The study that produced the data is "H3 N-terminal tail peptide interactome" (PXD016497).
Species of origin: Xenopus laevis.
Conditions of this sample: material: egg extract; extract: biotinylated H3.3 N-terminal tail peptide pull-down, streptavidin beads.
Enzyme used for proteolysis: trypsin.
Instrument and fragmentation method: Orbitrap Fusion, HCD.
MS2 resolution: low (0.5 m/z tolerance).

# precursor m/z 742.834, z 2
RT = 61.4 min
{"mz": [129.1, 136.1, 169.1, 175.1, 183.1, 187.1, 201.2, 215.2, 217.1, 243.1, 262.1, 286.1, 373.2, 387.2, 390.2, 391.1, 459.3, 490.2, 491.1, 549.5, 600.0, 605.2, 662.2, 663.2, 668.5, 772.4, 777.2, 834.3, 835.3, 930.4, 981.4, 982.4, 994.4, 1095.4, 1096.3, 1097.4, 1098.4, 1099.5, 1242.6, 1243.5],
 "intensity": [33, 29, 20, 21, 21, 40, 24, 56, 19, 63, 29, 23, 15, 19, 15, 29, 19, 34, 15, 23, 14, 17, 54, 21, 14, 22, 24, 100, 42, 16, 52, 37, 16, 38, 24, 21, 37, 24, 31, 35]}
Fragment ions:
175.1: y1 +R
391.1: y3 +SE
490.2: y4 +V
605.2: y5 +D
662.2: y6 +G
777.2: y7 +D
834.3: y8 +G
981.4: y9 +F
1095.4: y10 +N
1242.6: y11 +F
243.1: b2 +LE
390.2: b3 +F
286.1: y2-H2O
215.2: a2
373.2: y3-H2O or b3-NH3
663.2: y6 13C
835.3: y8 13C
982.4: y9 13C
1096.3: y10 13C
Likeliest peptide: LEFNFGDGDVSER
Probability correct: 99%
Mods: none | Matched intensity: 59% | Bond coverage: 10 of 12 | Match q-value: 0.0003 | Observed mass: 1483.653 Da | Order taken from the database: L1-E2, S11-E12